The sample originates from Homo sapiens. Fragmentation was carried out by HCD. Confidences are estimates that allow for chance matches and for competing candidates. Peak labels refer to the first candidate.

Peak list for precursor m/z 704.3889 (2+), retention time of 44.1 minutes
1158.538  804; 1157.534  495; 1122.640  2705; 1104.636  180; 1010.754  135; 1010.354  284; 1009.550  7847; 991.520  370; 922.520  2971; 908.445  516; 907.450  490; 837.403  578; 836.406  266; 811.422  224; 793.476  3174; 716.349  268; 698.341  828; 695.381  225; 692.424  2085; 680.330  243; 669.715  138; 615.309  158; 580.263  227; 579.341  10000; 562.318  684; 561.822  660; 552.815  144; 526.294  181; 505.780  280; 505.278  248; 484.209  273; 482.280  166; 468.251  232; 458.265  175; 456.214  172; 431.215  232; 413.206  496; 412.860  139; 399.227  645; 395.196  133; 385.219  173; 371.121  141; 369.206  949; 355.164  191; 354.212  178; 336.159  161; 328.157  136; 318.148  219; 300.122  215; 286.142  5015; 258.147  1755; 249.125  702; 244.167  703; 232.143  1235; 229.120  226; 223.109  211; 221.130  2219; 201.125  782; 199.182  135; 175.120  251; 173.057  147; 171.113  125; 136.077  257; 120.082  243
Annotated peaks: 171.113 -> int(GI), 173.057 -> b2, 175.120 -> y1, 201.125 -> int(LS), 232.143 -> y2, 258.147 -> a3, 286.142 -> b3, 369.206 -> y3, 399.227 -> b4, 431.215 -> int(LSET), 468.251 -> b5-H2O, 505.278 -> y9++, 505.780 -> y9++ M+1, 552.815 -> y10-H2O++, 561.822 -> y10++, 562.318 -> y5-NH3, 579.341 -> y5, 615.309 -> b6, 692.424 -> y6, 695.381 -> precursor-H2O++, 698.341 -> b7-H2O, 716.349 -> b7, 793.476 -> y7, 811.422 -> b8-H2O, 922.520 -> y8, 1009.550 -> y9, 1104.636 -> y10-H2O, 1122.640 -> y10
Sequences that fit: {"DGILSETIPIHGR": "99%"}
Mods: none
Monoisotopic mass: 1406.7518 Da
Mass error: +8.1 ppm